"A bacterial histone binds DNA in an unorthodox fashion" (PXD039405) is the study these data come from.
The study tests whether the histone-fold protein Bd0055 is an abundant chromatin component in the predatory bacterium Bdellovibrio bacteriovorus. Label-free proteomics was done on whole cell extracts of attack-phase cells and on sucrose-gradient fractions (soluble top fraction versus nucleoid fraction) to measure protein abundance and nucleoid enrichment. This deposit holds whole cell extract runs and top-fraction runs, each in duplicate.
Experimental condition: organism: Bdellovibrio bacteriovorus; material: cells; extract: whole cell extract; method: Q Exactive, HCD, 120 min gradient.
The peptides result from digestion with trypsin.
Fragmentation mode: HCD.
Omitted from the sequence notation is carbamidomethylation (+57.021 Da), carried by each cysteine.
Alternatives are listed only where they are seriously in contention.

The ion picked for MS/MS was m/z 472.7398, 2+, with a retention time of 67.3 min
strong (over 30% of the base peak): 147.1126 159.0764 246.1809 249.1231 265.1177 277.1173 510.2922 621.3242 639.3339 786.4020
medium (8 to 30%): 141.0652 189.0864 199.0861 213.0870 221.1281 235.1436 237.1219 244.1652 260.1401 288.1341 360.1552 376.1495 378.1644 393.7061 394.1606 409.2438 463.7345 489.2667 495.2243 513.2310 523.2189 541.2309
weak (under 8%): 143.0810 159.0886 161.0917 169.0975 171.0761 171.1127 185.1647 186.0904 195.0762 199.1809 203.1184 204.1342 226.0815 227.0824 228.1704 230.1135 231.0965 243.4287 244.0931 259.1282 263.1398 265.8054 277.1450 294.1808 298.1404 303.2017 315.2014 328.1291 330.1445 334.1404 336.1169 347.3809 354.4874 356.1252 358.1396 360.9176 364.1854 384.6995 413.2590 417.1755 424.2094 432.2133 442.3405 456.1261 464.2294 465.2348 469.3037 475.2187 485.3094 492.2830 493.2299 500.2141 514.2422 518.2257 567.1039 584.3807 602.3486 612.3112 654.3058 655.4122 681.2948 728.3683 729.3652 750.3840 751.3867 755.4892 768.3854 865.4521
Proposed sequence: GTFETYVK, almost certain
Mods: none
Molecular formula: C44H65N9O14
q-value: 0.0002
Protein: Lon protease (lon, Q6MH16)
Protein positions: 134-141
Protein's organism: Bdellovibrio bacteriovorus
Labelled peaks:
141.0652  b2-H2O
147.1126  y1
159.0764  b2
213.0870  internal-ET-H2O
221.1281  internal-TF-CO
228.1704  y2-H2O
231.0965  internal-ET
235.1436  internal-YV-CO
237.1219  internal-TY-CO
246.1809  y2
249.1231  internal-TF
263.1398  internal-YV
265.1177  internal-TY
277.1173  internal-FE
288.1341  b3-H2O
360.1552  internal-TFE-H2O
364.1854  internal-TYV
376.1495  internal-ETY-H2O
378.1644  internal-TFE
384.6995  y6-H2O^2+
393.7061  y6^2+
394.1606  internal-ETY
409.2438  y3
417.1755  b4-H2O
463.7345  prec-H2O^2+
464.2294  prec-NH3^2+
492.2830  y4-H2O
493.2299  internal-ETYV
510.2922  y4
518.2257  b5-H2O
541.2309  internal-FETY
621.3242  y5-H2O
639.3339  y5
768.3854  y6-H2O
786.4020  y6